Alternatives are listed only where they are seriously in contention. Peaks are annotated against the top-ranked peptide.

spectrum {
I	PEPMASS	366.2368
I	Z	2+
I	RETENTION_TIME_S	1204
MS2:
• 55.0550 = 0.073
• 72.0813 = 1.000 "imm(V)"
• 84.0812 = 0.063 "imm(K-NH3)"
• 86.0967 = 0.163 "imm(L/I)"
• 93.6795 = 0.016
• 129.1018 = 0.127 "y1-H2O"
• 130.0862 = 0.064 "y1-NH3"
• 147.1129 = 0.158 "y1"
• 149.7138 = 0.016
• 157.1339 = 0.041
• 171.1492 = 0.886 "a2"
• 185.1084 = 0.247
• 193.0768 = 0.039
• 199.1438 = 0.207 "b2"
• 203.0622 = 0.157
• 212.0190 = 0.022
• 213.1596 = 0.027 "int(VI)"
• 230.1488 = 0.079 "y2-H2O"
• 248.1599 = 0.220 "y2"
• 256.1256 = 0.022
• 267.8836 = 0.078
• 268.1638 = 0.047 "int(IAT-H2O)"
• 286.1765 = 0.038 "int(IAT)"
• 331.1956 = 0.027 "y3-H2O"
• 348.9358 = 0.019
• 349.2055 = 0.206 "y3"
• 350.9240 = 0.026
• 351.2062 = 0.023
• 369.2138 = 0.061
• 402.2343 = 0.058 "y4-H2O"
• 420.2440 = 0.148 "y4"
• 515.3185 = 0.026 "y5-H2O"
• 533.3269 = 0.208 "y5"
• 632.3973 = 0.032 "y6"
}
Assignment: VVIATTK (99%)
PTMs: none; Elemental formula: C33H62N8O10; Error: +0.2 ppm; Intensity explained: 82%; Bonds covered: 6 of 6; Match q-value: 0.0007; Protein: Amino acid ABC transporter, amino acid-binding protein/permease protein (SP_1241, A0A0H2UQ91); Measured neutral mass: 730.459 Da; Stretches of unproven order: none

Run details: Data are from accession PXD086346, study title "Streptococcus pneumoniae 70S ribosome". Species of origin: Streptococcus pneumoniae TIGR4. Experimental condition: strain: TIGR4; material: purified 70S ribosome; extract: in-gel trypsin digest, three gel slices. The digest was prepared with trypsin. Spectra from Q Exactive HF.